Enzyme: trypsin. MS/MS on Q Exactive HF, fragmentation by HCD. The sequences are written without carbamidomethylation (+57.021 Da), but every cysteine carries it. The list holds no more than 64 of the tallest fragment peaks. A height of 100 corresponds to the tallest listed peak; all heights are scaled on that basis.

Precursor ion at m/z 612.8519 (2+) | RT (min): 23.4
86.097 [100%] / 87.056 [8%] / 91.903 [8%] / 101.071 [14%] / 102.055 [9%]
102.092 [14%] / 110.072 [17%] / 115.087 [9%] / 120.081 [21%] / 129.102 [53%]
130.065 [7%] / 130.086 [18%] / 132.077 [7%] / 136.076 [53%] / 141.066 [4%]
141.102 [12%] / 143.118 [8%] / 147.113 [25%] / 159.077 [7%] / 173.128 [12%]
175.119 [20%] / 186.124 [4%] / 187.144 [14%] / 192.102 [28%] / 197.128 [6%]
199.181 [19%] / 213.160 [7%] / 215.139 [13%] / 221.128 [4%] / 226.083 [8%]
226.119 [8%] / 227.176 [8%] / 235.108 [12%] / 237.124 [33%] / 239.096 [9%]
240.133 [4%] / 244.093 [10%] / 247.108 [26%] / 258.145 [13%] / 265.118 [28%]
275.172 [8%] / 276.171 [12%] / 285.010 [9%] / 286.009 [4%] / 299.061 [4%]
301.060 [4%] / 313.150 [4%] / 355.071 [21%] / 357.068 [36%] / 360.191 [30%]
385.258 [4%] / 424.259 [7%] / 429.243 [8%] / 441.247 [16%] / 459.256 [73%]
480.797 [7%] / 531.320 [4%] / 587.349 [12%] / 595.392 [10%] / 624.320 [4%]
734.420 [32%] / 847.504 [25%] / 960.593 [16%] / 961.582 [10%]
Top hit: YTIIFKPSQK
Estimated confidence: very strong
PTMs: none
Formula: C59H93N13O15
Theoretical neutral mass: 1223.6914 Da
Precursor error: -1.8 ppm
Explained intensity: 66%
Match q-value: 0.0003
Neutral mass: 1223.689 Da
Annotation:
86.097 [100%] [immonium L/I] / 87.056 [8%] [?] / 91.903 [8%] [?] / 101.071 [14%] [immonium Q] / 102.055 [9%] [?]
102.092 [14%] [?] / 110.072 [17%] [?] / 115.087 [9%] [?] / 120.081 [21%] [immonium F] / 129.102 [53%] [y1-18]
130.065 [7%] [?] / 130.086 [18%] [y1-17] / 132.077 [7%] [?] / 136.076 [53%] [immonium Y] / 141.066 [4%] [?]
141.102 [12%] [?] / 143.118 [8%] [?] / 147.113 [25%] [y1] / 159.077 [7%] [?] / 173.128 [12%] [?]
175.119 [20%] [?] / 186.124 [4%] [?] / 187.144 [14%] [int(TI-28)] / 192.102 [28%] [?] / 197.128 [6%] [int(TI-18)]
199.181 [19%] [int(II-28)] / 213.160 [7%] [?] / 215.139 [13%] [int(TI)] / 221.128 [4%] [?] / 226.083 [8%] [?]
226.119 [8%] [?] / 227.176 [8%] [int(II)] / 235.108 [12%] [?] / 237.124 [33%] [a2] / 239.096 [9%] [?]
240.133 [4%] [?] / 244.093 [10%] [?] / 247.108 [26%] [b2-18] / 258.145 [13%] [y2-17] / 265.118 [28%] [b2]
275.172 [8%] [y2] / 276.171 [12%] [int(FK)] / 285.010 [9%] [?] / 286.009 [4%] [?] / 299.061 [4%] [?]
301.060 [4%] [?] / 313.150 [4%] [int(PSQ)] / 355.071 [21%] [?] / 357.068 [36%] [?] / 360.191 [30%] [b3-18]
385.258 [4%] [?] / 424.259 [7%] [y7(2+)] / 429.243 [8%] [?] / 441.247 [16%] [y4-18] / 459.256 [73%] [y4]
480.797 [7%] [y8(2+)] / 531.320 [4%] [y9(2+)] / 587.349 [12%] [y5] / 595.392 [10%] [?] / 624.320 [4%] [?]
734.420 [32%] [y6] / 847.504 [25%] [y7] / 960.593 [16%] [y8] / 961.582 [10%] [?]